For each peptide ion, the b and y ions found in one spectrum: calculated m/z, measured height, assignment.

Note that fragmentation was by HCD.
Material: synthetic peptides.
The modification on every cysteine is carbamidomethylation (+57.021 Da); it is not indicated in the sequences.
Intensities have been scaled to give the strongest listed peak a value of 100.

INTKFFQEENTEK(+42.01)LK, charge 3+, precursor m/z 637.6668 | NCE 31
147.113 21 y1
228.134 35 b2
260.197 21 y2
329.182 9 b3
330.700 2 y5(2+)
430.302 43 y3
440.240 7 b7(2+)
452.243 2 y7(2+)
457.277 3 b4
504.761 3 b8(2+)
559.345 42 y4
604.345 11 b5
654.328 2 y10(2+)
660.393 56 y5
727.862 2 y11(2+)
751.414 12 b6
774.436 100 y6
791.909 29 y12(2+)
842.433 50 y13(2+)
879.472 12 b7
882.944 7 b14(2+)
899.455 69 y14(2+)
903.478 53 y7
1008.515 11 b8
1032.521 56 y8
1137.557 5 b9
1160.579 14 y9
1307.648 24 y10
1454.716 27 y11

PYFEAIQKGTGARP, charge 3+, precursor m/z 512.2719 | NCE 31
116.071 11 y1
261.123 38 b2
343.701 13 y7(2+)
400.230 11 y4
407.730 7 y8(2+)
408.192 8 b3
464.272 10 y9(2+)
499.791 37 y10(2+)
501.278 18 y5
537.234 14 b4
558.299 100 y6
564.312 24 y11(2+)
608.271 30 b5
637.846 100 y12(2+)
686.394 57 y7
710.373 6 b13(2+)
719.378 69 y13(2+)
721.356 7 b6
814.453 39 y8
927.537 14 y9
998.574 15 y10
1127.617 9 y11

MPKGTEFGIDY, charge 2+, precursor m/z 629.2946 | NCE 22
182.081 33 y1
229.101 2 b2
297.108 98 y2
357.195 5 b3
410.192 4 y3
424.702 5 b8(2+)
481.244 15 b9(2+)
515.265 4 b5
538.758 100 b10(2+)
563.774 15 y10(2+)
614.282 8 y5
644.307 15 b6
743.325 2 y6
791.376 17 b7
848.397 31 b8
961.481 95 b9
1029.489 4 y9
1076.508 34 b10
1126.542 15 y10

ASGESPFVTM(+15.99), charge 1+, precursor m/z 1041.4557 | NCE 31
166.053 17 y1
267.101 51 y2
366.169 20 y3
432.173 10 b5
513.238 8 y4
529.225 8 b6
610.291 100 y5
676.294 31 b7
697.323 15 y6
775.362 32 b8
876.410 7 b9

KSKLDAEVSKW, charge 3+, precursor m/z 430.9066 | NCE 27
205.097 58 y1
216.134 100 b2
260.150 8 y4(2+)
286.674 15 b5(2+)
322.192 5 b6(2+)
333.192 27 y2
344.229 5 b3
360.190 4 y6(2+)
386.714 16 b7(2+)
420.224 82 y3
436.248 5 b8(2+)
457.313 4 b4
479.764 5 b9(2+)
519.293 81 y4
538.293 10 y9(2+)
543.811 14 b10(2+)
572.340 15 b5
581.809 96 y10(2+)
643.377 10 b6
648.335 36 y5
719.372 26 y6
772.420 26 b7
834.399 12 y7
871.488 19 b8
947.483 19 y8
958.520 25 b9

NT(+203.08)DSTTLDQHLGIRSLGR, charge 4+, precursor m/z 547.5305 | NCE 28
175.119 4 y1
379.560 1 y10(3+)
379.735 8 y7(2+)
432.257 1 y4
436.277 4 y8(2+)
489.279 6 y13(3+)
504.807 6 y9(2+)
522.962 2 y14(3+)
551.973 9 y15(3+)
568.836 28 y10(2+)
590.315 13 y16(3+)
626.349 41 y11(2+)
682.891 35 y12(2+)
733.415 56 y13(2+)
783.939 39 y14(2+)
827.455 59 y15(2+)
884.969 100 y16(2+)

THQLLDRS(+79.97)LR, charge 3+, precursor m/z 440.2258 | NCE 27
175.119 16 y1
239.114 100 b2
288.203 28 y2
306.155 13 y4(2+)
363.668 2 y5(2+)
367.172 16 b3
420.210 13 y6(2+)
432.738 2 b7(2+)
455.201 1 y3
476.752 16 y7(2+)
480.257 9 b4
516.237 2 b8(2+)
540.782 31 y8(2+)
593.341 2 b5
609.311 7 y9(2+)
708.367 3 b6
726.329 2 y5
839.414 2 y6

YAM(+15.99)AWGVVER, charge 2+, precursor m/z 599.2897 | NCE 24
175.119 27 y1
235.108 35 b2
304.162 11 y2
382.143 32 b3
403.230 10 y3
453.180 19 b4
482.239 38 y8(2+)
502.298 6 y4
517.758 23 y9(2+)
559.320 100 y5
639.260 12 b5
745.399 63 y6
816.436 56 y7
963.472 29 y8
1034.509 9 y9

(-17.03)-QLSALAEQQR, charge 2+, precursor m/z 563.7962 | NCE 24
175.119 6 y1
225.123 2 b2
303.178 7 y2
312.155 9 b3
372.704 9 y6(2+)
383.193 57 b4
408.222 6 y7(2+)
431.236 18 y3
451.738 6 y8(2+)
496.277 39 b5
560.279 46 y4
567.314 18 b6
631.316 100 y5
696.356 3 b7
744.400 31 y6
815.437 4 y7
824.415 1 b8
902.469 1 y8
952.473 1 b9

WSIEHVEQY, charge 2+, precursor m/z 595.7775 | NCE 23
182.081 92 y1
274.119 37 b2
310.140 48 y2
439.182 12 y3
441.211 20 b7(2+)
505.241 100 b8(2+)
516.245 6 b4
538.251 3 y4
653.304 15 b5
675.310 17 y5
752.373 31 b6
804.352 20 y6
881.415 88 b7
917.436 56 y7
1004.468 59 y8
1009.474 84 b8

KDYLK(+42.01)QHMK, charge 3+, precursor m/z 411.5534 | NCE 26
147.113 30 y1
208.110 5 y3(2+)
244.129 7 b2
278.153 35 y2
345.695 1 b5(2+)
357.192 13 y5(2+)
407.193 13 b3
413.734 35 y6(2+)
415.212 34 y3
478.253 15 b7(2+)
495.266 41 y7(2+)
520.277 22 b4
543.271 32 y4
543.774 8 b8(2+)
552.779 100 y8(2+)
690.382 10 b5
713.376 64 y5
818.441 5 b6
826.460 31 y6
955.500 3 b7

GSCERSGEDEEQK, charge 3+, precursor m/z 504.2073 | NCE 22
145.061 16 b2
147.113 1 y1
275.171 3 y2
295.621 2 b5(2+)
305.091 2 b3
367.648 1 b7(2+)
432.169 4 b8(2+)
434.134 1 b4
489.683 2 b9(2+)
533.257 4 y4
539.244 8 y9(2+)
554.204 2 b10(2+)
603.765 35 y10(2+)
618.725 3 b11(2+)
648.284 10 y5
683.781 100 y11(2+)
727.297 1 y12(2+)
734.289 1 b7
777.326 2 y6
834.348 2 y7

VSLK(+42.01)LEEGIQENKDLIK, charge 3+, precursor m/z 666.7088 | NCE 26
147.113 11 y1
187.108 18 b2
260.197 5 y2
300.192 1 b3
373.281 5 y3
470.297 10 b4
488.308 2 y4
494.277 4 y8(2+)
579.330 8 y10(2+)
583.381 2 b5
634.840 2 b11(2+)
643.851 11 y11(2+)
708.372 38 y12(2+)
730.446 2 y6
764.914 100 y13(2+)
813.423 3 b14(2+)
841.467 5 b7
849.967 83 y14(2+)
859.488 6 y7
898.488 5 b8
906.509 51 y15(2+)
950.025 59 y16(2+)
987.547 8 y8
1011.572 2 b9
1157.652 4 y10
1286.695 3 y11